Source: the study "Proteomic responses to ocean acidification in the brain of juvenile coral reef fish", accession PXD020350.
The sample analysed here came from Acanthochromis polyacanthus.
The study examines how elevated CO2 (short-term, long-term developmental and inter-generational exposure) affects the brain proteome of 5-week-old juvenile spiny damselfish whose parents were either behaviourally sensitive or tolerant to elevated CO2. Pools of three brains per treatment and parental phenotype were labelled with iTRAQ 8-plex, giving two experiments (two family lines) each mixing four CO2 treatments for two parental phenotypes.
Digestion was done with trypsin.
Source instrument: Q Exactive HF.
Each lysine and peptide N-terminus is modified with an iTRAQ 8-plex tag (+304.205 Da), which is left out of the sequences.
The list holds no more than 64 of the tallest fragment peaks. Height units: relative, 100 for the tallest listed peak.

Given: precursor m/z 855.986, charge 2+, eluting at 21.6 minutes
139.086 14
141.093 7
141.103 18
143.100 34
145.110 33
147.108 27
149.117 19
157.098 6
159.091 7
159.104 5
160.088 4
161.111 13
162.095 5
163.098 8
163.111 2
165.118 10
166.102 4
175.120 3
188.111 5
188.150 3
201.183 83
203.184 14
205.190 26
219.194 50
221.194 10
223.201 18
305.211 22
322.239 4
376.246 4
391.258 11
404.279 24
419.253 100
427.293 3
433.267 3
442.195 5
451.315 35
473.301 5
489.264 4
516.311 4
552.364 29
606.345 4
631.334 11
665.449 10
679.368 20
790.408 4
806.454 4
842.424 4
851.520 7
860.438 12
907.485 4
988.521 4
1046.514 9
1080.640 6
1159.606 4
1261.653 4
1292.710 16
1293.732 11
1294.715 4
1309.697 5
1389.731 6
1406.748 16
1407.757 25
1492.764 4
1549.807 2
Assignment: NPDTQWITK
Estimated probability: 99%
Matched intensity: 33% | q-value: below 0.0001 | Protein: Ribosomal protein L15 (A0A3Q1F737) | Measured neutral mass: 1709.957 Da
Fragment assignments: immonium W = 159.091 | cleaved tag = 305.211 | a1 = 391.258 | b1 = 419.253 | int. PDTQ = 442.195 | y1 = 451.315 | b2 = 516.311 | y2 = 552.364 | b3 = 631.334 | y3 = 665.449 | b5-H2O = 842.424 | y4 = 851.520 | b5 = 860.438 | b6 = 1046.514 | y6 = 1080.640 | b7 = 1159.606 | y8 = 1292.710